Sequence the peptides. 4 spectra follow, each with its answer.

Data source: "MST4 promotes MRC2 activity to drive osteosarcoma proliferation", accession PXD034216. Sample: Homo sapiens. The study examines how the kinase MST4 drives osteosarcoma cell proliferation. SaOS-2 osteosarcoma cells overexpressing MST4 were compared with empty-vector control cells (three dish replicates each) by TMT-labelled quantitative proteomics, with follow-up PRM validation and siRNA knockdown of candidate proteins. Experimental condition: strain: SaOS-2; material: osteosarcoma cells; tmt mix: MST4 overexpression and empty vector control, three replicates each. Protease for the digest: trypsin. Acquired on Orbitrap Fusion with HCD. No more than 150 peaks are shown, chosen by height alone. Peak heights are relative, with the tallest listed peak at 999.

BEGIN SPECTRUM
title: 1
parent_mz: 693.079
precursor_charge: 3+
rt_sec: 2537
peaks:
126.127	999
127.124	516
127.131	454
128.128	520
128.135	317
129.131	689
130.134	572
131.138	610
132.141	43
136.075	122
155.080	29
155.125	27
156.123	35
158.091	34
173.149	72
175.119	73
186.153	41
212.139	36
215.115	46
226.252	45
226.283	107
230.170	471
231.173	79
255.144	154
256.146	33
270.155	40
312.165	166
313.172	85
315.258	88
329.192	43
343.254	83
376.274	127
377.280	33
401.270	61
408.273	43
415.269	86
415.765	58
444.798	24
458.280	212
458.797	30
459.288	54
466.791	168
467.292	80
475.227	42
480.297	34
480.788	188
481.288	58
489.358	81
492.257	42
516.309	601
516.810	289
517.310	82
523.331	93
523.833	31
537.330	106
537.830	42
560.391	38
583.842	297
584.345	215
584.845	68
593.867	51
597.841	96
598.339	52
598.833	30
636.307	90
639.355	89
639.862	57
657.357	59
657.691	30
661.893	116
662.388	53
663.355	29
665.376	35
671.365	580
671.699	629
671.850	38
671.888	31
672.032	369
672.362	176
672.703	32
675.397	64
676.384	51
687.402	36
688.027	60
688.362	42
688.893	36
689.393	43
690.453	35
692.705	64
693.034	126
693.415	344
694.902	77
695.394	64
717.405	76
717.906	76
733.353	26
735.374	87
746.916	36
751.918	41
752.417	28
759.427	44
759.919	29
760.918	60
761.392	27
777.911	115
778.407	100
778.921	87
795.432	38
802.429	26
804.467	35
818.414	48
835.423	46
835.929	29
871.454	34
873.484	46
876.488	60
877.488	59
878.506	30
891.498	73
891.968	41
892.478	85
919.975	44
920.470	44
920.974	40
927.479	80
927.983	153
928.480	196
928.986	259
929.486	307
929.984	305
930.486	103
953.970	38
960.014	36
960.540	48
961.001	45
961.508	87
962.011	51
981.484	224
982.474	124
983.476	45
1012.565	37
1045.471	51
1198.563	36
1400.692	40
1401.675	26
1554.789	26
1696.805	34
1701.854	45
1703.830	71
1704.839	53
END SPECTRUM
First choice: [TMT6plex]-K[TMT6plex]QNMILSDEAIK[TMT6plex] (confidence 90%)
Chemical formula: C83[13C]12H164N19[15N]3O26S | Protein: Transport and Golgi organization protein 1 homolog (MIA3, Q5JRA6) | Measured neutral mass: 2076.215 Da
Ion assignments: 126.127 reporter, 127.124 reporter, 127.131 reporter, 128.128 reporter, 128.135 reporter, 129.131 reporter, 130.134 reporter, 131.138 reporter, 132.141 reporter 13C, 230.170 whole tag, 231.173 whole tag 13C, 376.274 y1, 377.280 y1 13C, 415.269 b3²⁺, 480.788 b4²⁺, 481.288 b4²⁺ 13C, 489.358 y2, 537.330 b5²⁺, 537.830 b5²⁺ 13C, 560.391 y3, 593.867 b6²⁺, 687.402 parent-NH3³⁺, 694.902 b8²⁺, 759.427 b9²⁺, 804.467 y5, 873.484 y6-H2O, 891.498 y6

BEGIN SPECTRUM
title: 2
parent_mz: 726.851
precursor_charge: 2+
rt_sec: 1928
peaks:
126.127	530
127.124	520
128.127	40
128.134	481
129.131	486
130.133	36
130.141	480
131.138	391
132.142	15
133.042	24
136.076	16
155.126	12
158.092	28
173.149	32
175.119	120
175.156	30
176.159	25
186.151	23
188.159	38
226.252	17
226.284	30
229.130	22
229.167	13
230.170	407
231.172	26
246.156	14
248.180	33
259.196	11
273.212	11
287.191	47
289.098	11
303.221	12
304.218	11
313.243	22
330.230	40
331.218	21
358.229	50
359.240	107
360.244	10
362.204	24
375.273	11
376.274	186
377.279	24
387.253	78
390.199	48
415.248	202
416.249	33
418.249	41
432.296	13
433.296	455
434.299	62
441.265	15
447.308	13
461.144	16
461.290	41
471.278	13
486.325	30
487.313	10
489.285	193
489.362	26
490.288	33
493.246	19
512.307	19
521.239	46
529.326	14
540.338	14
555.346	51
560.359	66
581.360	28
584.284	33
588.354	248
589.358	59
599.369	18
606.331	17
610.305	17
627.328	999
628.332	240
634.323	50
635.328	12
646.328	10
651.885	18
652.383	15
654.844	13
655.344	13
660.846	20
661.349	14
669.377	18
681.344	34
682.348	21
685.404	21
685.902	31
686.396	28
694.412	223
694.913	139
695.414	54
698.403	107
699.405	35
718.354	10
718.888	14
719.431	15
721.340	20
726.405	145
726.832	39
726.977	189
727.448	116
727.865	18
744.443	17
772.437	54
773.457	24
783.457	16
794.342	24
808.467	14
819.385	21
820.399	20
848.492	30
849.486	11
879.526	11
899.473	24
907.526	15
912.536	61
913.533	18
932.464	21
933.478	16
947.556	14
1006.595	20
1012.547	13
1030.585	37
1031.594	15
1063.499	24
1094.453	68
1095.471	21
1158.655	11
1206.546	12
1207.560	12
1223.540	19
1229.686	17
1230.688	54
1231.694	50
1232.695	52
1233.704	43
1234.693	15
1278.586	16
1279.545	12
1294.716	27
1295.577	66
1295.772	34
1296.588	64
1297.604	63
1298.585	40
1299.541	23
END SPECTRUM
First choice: [TMT6plex]-C[Carbamidomethyl]MIC[Carbamidomethyl]QGDIAR (confidence 90%)
Chemical formula: C55[13C]4H102N17[15N]O18S3 | Protein: Telomerase-binding protein EST1A (SMG6, Q86US8) | Measured neutral mass: 1451.687 Da
Ion assignments: 126.127 reporter, 127.124 reporter, 128.127 reporter, 128.134 reporter, 129.131 reporter, 130.133 reporter, 130.141 reporter, 131.138 reporter, 132.142 reporter 13C, 133.042 imm C(cam), 158.092 y1-NH3, 175.119 y1, 229.130 y2-NH3, 230.170 whole tag, 231.172 whole tag 13C, 246.156 y2, 359.240 y3, 360.244 y3 13C, 362.204 a1, 390.199 b1, 493.246 a2, 521.239 b2, 606.331 a3, 634.323 b3, 635.328 b3 13C, 794.342 b4, 819.385 y7, 932.464 y8, 1063.499 y9, 1094.453 b7, 1207.560 b8, 1278.586 b9

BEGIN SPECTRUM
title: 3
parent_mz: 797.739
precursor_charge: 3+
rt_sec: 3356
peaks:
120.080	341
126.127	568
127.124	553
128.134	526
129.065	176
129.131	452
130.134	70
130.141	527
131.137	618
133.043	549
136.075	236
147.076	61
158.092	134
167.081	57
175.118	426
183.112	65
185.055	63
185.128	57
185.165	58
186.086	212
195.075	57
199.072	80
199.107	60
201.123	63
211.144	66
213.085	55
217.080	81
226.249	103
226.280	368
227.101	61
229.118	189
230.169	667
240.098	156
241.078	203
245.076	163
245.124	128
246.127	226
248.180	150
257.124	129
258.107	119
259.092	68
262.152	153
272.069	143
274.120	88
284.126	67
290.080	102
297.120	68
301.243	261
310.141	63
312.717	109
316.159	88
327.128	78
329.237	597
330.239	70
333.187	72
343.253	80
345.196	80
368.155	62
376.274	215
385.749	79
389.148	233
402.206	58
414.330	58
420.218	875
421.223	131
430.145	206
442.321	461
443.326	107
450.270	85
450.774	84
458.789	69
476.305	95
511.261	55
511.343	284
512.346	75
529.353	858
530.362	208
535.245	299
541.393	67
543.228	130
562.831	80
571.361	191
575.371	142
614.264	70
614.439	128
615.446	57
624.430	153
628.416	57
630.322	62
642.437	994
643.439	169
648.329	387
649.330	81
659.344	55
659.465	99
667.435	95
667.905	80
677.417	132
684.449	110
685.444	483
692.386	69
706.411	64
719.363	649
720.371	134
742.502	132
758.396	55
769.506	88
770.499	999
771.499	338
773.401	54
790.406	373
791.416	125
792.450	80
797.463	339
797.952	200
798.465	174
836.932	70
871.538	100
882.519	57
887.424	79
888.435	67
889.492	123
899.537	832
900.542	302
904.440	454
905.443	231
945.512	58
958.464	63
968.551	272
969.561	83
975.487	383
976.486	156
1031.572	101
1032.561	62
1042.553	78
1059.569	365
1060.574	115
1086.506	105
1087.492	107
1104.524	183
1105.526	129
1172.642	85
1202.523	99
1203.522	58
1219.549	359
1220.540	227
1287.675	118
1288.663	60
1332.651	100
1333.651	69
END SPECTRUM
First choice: [TMT6plex]-VISLQEC[Carbamidomethyl]LDEANAALDSASR (confidence 99%)
Chemical formula: C96[13C]4H168N27[15N]O37S | Protein: Thyroid receptor-interacting protein 11 (TRIP11, Q15643) | Measured neutral mass: 2390.195 Da
Ion assignments: 126.127 reporter, 127.124 reporter, 128.134 reporter, 129.131 reporter, 130.134 reporter, 130.141 reporter, 131.137 reporter, 133.043 imm C(cam), 158.092 y1-NH3, 175.118 y1, 183.112 int. IS-H2O, 185.128 int. AL, 186.086 int. AN, 201.123 int. IS, 217.080 int. DE-CO, 229.118 int. LD, 230.169 whole tag, 240.098 int. QE-H2O, 245.076 int. DE, 245.124 y2-NH3, 246.127 int. C[Carbamidomethyl]L-CO, 257.124 int. ANA, 258.107 int. QE, 262.152 y2, 272.069 int. EC[Carbamidomethyl]-H2O, 274.120 int. C[Carbamidomethyl]L, 290.080 int. EC[Carbamidomethyl], 301.243 a1, 316.159 y3-NH3, 329.237 b1, 330.239 b1 13C, 333.187 y3, 389.148 int. C[Carbamidomethyl]LD, 402.206 y4-H2O, 414.330 a2, 420.218 y4, 421.223 y4 13C, 442.321 b2, 443.326 b2 13C, 511.343 b3-H2O, 512.346 b3-H2O 13C, 529.353 b3, 535.245 y5, 614.439 a4, 615.446 a4 13C, 624.430 b4-H2O, 630.322 y6-H2O, 642.437 b4, 643.439 b4 13C, 648.329 y6, 649.330 y6 13C, 719.363 y7, 720.371 y7 13C, 742.502 a5, 770.499 b5, 771.499 b5 13C, 790.406 y8, 791.416 y8 13C, 871.538 a6, 882.519 b6-NH3, 887.424 y9-NH3, 888.435 y9-NH3 13C, 899.537 b6, 900.542 b6 13C, 904.440 y9, 905.443 y9 13C, 958.464 y10-NH3, 975.487 y10, 976.486 y10 13C, 1031.572 a7, 1059.569 b7, 1060.574 b7 13C, 1086.506 y11-H2O, 1087.492 y11-NH3, 1104.524 y11, 1105.526 y11 13C, 1172.642 b8, 1202.523 y12-NH3, 1203.522 y12-NH3 13C, 1219.549 y12, 1287.675 b9

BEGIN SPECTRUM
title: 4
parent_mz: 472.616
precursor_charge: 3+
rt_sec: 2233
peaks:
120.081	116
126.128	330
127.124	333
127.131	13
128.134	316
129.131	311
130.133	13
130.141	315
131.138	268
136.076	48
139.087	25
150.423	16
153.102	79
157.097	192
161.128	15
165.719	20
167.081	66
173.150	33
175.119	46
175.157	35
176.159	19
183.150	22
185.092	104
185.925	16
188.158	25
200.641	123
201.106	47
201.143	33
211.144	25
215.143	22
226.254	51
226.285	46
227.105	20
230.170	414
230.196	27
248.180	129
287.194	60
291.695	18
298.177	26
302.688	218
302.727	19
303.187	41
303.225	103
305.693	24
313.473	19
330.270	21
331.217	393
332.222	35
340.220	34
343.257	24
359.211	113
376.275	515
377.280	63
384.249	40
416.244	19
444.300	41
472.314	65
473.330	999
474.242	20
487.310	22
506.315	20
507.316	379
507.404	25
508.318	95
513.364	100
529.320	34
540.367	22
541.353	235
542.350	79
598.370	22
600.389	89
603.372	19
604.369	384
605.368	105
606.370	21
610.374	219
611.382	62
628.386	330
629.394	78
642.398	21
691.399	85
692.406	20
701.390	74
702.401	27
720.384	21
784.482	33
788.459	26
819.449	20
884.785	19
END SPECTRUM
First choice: [TMT6plex]-TPLSPSPMK[TMT6plex] (confidence 99%)
Chemical formula: C58[13C]8H112N12[15N]2O17S | Protein: Cytospin-A (SPECC1L, Q69YQ0) | Measured neutral mass: 1414.826 Da
Ion assignments: 126.128 reporter, 127.124 reporter, 127.131 reporter, 128.134 reporter, 129.131 reporter, 130.133 reporter, 130.141 reporter, 131.138 reporter, 157.097 int. SP-CO, 167.081 int. SP-H2O, 183.150 int. PL-CO, 185.092 int. SP, 211.144 int. PL, 230.170 whole tag, 298.177 int. PLS, 302.688 y3²⁺, 303.187 y3²⁺ 13C, 303.225 a1, 331.217 b1, 332.222 b1 13C, 376.275 y1, 377.280 y1 13C, 507.316 y2, 508.318 y2 13C, 513.364 a3, 541.353 b3, 600.389 a4, 604.369 y3, 605.368 y3 13C, 606.370 y3 13C2, 610.374 b4-H2O, 611.382 b4-H2O 13C, 628.386 b4, 629.394 b4 13C, 691.399 y4, 692.406 y4 13C, 788.459 y5